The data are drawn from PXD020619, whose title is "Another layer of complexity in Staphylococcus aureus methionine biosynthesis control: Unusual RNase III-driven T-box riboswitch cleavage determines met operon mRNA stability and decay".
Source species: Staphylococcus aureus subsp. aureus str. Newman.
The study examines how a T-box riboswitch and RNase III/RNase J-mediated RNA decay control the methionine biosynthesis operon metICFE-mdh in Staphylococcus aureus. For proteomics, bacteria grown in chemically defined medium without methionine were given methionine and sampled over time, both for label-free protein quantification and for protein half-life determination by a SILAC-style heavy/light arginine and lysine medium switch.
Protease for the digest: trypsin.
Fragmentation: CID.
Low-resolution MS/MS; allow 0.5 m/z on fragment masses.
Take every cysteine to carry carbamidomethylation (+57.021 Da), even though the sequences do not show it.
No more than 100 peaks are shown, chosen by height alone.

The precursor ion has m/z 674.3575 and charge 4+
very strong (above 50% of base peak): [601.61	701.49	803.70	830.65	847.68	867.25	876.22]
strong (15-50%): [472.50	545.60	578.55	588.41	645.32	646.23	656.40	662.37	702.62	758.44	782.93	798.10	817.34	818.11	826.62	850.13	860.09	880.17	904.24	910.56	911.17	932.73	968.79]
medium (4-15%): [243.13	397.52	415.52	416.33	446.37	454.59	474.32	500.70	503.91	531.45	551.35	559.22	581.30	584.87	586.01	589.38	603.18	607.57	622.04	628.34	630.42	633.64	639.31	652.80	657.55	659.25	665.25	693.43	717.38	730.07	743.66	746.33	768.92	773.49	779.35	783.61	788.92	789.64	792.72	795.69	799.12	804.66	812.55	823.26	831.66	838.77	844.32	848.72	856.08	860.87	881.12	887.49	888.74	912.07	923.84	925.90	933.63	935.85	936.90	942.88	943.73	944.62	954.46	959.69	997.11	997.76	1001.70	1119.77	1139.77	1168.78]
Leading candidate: (+42.01)-ANHEQIIEAIKEM(+15.99)SVLELNDLVK (tentative); or ANHEQIIEAIK(+42.01)EM(+15.99)SVLELNDLVK (tentative)
The fragments leave the site open.
Source protein: Large ribosomal subunit protein bL12 (rplL, A6QEJ2) | Position in protein: 2-24 | Observed mass: 2693.401 Da
Fragment annotation for the first candidate:
y8²⁺: 472.50
y4: 474.32
b15³⁺: 584.87
y5: 588.41
y5 isotope: 589.38
b11²⁺: 645.32
y6: 701.49
y6 isotope: 702.62
b6-H2O: 717.38
b13²⁺: 783.61
y7-H2O: 812.55
b21³⁺: 817.34
y7: 830.65
y7 isotope: 831.66
b22³⁺: 850.13
b15²⁺: 876.22
b16²⁺: 932.73
y8: 943.73
b17²⁺: 997.76
b20²⁺: 1168.78